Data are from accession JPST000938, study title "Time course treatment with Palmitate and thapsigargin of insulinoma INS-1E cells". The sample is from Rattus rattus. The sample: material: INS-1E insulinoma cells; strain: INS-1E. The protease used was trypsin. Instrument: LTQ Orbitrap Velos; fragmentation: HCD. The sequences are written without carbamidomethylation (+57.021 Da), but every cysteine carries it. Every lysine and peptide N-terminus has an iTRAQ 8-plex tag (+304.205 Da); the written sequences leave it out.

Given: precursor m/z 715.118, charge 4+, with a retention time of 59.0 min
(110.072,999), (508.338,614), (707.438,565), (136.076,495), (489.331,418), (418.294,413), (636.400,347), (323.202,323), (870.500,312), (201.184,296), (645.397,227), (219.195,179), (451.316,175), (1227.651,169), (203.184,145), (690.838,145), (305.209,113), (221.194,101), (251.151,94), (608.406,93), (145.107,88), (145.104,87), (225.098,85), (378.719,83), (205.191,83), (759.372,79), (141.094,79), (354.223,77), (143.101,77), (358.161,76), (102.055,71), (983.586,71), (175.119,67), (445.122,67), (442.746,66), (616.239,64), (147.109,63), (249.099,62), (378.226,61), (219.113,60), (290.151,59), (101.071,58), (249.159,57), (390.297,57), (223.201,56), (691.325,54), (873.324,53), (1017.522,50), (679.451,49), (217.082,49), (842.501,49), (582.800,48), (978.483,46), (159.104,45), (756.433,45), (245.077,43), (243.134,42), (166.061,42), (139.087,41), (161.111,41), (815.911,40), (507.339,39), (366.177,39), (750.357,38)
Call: LAFAYLEDLHSEFDEQHGK [99%]
Theoretical neutral mass: 2856.4544 Da
Matched intensity: 77%
Cleavages seen: 15 of 18
Protein match: Vesicle-trafficking protein SEC22b (Sec22b, Q4KM74)
Residues: 83-101
Observed mass: 2856.443 Da
Residues the ladder does not order: E7-D8, S11-E12, E15-Q16
Annotated peaks: Imm-H 110.072 | y2 508.338 | b4 707.438 | Imm-Y 136.076 | b2 489.331 | b1 418.294 | b3 636.400 | y3++ 323.202 | b5 870.500 | y3 645.397 | y1 451.316 | b8 1227.651 | y9++ 690.838 | cleaved tag 305.209 | int(LH) 251.151 | a3 608.406 | int(HS) 225.098 | y4-NH3++ 378.719 | y10++ 759.372 | int(LED) 358.161 | Imm-E 102.055 | b6 983.586 | y5-H2O++ 442.746 | int(AF) 219.113 | int(AFA) 290.151 | Imm-Q 101.071 | a1 390.297 | y6 1017.522 | a4 679.451 | int(SE) 217.082 | a5 842.501 | y7++ 582.800 | b14++ 978.483 | y4-NH3 756.433 | int(ED) 245.077 | int(LE) 243.134 | y11++ 815.911 | int(DLH) 366.177 | y10-H2O++ 750.357